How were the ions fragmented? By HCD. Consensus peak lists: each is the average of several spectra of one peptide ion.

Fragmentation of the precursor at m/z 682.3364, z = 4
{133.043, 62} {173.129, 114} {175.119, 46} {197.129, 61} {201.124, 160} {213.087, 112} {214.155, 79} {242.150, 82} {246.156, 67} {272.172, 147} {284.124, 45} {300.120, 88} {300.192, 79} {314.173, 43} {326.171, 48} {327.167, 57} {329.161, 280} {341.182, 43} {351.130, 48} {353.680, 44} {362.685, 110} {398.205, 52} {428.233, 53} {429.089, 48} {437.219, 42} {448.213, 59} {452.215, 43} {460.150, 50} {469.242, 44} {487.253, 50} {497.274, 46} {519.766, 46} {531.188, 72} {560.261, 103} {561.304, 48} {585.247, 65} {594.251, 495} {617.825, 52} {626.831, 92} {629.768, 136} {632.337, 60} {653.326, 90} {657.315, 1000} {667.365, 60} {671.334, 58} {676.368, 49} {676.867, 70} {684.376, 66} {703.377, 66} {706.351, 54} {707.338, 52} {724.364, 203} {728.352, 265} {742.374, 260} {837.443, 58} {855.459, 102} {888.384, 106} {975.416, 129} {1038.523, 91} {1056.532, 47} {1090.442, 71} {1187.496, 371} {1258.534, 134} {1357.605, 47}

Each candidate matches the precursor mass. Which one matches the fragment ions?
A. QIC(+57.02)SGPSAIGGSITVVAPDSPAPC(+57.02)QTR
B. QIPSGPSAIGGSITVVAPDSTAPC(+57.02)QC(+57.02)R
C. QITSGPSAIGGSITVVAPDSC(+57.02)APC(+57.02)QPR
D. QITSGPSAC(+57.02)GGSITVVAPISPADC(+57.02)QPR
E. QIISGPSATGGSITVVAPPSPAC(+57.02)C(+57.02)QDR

C fits best.

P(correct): 99%
Ions assigned: {"657.315": "y5", "594.251": "y10^2+", "1187.496": "y10", "329.161": "y5^2+", "728.352": "y6", "742.374": "b8", "724.364": "b8-H2O", "201.124": "int SI", "272.172": "y2", "629.768": "y11^2+", "1258.534": "y11", "975.416": "y8", "173.129": "int SI-CO", "213.087": "int PD", "888.384": "y7", "560.261": "y4", "855.459": "b9", "1038.523": "b12-H2O", "653.326": "b7-H2O", "300.120": "int PDS", "242.150": "b2", "214.155": "a2", "300.192": "int TVV", "531.188": "int PDSC(+57.02)A", "1090.442": "y9", "585.247": "y10-H2O^2+", "133.043": "Imm-C(cam)", "671.334": "b7", "837.443": "b9-H2O", "460.150": "int PDSC(+57.02)", "487.253": "b5", "326.171": "b3-NH3", "1357.605": "y12", "1056.532": "b12", "175.119": "y1", "284.124": "int APD", "469.242": "b5-H2O"}